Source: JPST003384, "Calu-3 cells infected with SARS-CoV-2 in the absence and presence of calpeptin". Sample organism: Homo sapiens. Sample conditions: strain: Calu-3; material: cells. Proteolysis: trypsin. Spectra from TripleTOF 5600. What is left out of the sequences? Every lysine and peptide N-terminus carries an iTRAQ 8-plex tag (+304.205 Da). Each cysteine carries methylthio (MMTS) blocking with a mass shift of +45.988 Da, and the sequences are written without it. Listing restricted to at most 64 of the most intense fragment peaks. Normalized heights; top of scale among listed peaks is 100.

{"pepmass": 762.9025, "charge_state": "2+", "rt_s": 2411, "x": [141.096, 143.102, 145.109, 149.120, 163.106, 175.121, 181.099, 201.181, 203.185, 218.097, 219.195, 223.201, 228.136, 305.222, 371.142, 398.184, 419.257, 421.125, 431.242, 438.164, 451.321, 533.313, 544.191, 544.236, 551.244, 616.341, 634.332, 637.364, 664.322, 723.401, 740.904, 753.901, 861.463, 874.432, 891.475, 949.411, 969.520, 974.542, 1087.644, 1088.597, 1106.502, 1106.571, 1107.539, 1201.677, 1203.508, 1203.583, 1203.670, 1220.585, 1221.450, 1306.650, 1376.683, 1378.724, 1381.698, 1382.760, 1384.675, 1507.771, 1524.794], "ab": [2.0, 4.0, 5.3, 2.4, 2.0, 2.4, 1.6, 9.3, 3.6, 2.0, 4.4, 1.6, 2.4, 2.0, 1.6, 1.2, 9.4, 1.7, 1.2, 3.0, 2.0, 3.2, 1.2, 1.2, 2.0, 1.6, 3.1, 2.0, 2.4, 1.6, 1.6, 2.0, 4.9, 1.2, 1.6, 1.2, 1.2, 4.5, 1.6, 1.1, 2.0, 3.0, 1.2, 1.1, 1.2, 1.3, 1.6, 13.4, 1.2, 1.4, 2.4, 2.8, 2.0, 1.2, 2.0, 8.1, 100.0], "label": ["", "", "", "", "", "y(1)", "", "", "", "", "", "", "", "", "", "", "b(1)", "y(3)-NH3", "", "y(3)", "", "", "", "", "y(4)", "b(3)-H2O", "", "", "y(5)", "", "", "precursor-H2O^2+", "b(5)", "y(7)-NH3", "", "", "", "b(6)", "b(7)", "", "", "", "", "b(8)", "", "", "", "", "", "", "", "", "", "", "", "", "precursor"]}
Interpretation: NNTQVLINCR
How sure: very high, 99%
Chemical formula: C55[13C]7H109N20[15N]O19S2
Calculated monoisotopic mass: 1523.7855 Da
Precursor mass error: +3.2 ppm
Bond coverage: 6 of 9
Order not fixed by the main ion series: N2-V5